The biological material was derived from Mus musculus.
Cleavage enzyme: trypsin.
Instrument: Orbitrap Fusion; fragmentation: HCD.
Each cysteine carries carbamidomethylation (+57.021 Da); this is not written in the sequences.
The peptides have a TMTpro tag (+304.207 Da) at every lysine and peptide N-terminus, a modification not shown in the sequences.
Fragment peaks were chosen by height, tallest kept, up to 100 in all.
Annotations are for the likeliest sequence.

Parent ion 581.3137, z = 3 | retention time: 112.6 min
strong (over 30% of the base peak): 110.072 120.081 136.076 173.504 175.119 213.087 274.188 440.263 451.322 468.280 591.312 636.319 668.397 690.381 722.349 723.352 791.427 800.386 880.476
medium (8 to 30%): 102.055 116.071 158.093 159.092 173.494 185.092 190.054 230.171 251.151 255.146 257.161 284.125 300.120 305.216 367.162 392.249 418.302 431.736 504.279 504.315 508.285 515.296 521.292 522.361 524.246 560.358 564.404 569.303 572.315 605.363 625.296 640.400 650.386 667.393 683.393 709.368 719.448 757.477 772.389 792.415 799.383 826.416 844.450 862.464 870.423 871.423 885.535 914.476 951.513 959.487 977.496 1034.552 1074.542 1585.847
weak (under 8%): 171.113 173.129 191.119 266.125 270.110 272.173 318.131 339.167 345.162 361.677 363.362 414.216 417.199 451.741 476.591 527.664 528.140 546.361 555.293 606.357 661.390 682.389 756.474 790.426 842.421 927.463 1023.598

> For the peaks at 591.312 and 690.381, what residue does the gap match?
For a gap of 99.069, the match is valine (V), with residue mass 99.068.

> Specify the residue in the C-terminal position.
Arginine, written R.

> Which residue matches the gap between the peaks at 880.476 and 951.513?
The residue matching the gap of 71.037 is alanine (A), residue mass 71.037.

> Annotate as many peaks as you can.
{"y1": 175.12, "y2": 274.19, "y4": 504.28, "y5": 591.31, "y6": 690.38, "y7": 791.43, "y8": 862.46, "y8 2+": 431.74, "y9": 977.50, "y10": 1074.54, "b1": 468.28, "b3": 668.40, "b5": 880.48, "b6": 951.51, "y1-NH3": 158.09, "y2-NH3": 257.16, "y8-H2O": 844.45, "y9-H2O": 959.49, "b3-H2O": 650.39, "b7-H2O": 1034.55, "a3": 640.40, "int. PDA": 284.13, "int. SPD": 300.12, "int. STE": 318.13, "int. VSTE": 417.20, "E immonium": 102.06, "Y immonium": 136.08, "whole tag": 305.22}

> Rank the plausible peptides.
YLSPDATVSTEVR
Assignment confidence: very high

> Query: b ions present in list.
b1, b3, b5 and b6.